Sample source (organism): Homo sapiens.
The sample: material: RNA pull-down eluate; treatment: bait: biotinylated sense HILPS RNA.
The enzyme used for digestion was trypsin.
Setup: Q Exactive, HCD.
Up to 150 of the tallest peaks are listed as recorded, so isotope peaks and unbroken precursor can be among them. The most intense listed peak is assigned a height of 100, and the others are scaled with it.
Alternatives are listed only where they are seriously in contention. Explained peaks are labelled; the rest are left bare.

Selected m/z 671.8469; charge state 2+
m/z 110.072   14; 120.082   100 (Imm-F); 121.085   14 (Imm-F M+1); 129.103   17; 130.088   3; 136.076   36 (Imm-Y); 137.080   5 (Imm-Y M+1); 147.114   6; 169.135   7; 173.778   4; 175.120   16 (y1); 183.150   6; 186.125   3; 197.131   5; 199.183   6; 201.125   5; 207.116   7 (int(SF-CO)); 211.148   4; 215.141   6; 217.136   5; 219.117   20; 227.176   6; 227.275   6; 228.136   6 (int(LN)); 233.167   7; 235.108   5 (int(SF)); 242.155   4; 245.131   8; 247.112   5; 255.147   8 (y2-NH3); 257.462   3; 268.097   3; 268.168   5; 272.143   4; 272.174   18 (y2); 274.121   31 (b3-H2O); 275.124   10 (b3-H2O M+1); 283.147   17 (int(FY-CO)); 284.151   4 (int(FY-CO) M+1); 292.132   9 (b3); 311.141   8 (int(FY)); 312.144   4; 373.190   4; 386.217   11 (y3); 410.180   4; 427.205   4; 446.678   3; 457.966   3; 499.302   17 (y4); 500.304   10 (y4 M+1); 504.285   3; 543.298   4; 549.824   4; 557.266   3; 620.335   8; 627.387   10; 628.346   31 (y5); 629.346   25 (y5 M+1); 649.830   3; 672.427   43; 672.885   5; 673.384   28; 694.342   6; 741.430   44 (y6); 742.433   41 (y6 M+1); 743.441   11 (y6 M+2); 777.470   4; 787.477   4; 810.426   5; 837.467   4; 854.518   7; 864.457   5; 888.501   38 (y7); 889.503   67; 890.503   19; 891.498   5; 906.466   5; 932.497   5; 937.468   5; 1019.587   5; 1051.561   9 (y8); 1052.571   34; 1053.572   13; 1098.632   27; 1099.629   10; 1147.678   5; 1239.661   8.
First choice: GSFYFLELNPR (confidence 0.99)
Modifications: none
Calculated monoisotopic mass: 1341.6717 Da
Precursor error: +5.6 ppm
Matched intensity: 50%
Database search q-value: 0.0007
Precursor neutral mass: 1341.679 Da
Peptide ends: one end was not made by the enzyme